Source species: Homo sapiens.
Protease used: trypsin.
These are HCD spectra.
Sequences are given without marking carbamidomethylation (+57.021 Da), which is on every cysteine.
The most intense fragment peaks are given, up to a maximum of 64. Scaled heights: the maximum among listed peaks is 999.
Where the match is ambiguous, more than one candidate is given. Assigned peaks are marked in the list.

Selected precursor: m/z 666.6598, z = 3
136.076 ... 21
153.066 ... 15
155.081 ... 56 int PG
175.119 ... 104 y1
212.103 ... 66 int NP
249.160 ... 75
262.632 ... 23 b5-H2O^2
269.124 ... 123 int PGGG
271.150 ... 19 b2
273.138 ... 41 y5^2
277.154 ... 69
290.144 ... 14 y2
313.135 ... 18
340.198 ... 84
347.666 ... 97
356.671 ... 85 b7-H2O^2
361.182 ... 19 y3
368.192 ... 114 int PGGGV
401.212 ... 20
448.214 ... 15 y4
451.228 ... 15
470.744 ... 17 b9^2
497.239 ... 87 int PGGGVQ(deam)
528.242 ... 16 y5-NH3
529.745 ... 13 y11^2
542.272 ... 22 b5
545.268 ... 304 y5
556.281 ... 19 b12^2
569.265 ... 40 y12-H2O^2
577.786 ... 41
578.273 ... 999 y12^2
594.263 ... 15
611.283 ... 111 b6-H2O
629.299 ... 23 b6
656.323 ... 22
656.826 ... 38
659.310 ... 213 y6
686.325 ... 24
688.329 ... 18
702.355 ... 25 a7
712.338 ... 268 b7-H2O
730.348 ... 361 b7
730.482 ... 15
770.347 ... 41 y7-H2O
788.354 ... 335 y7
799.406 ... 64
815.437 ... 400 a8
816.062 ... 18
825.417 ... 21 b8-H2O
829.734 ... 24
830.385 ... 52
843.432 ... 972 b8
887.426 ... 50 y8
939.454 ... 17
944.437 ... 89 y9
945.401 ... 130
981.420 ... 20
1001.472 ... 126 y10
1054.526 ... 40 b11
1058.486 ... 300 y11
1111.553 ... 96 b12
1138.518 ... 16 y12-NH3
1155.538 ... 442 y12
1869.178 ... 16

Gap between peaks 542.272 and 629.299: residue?
For a gap of 87.027, the match is serine (S), with residue mass 87.032.

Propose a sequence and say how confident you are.
  RNPSSSTLPGGGVQ(deam)NPSADR (prob. 98%)

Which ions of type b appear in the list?
b2, b5, b6, b7, b8, b9, b11 and b12.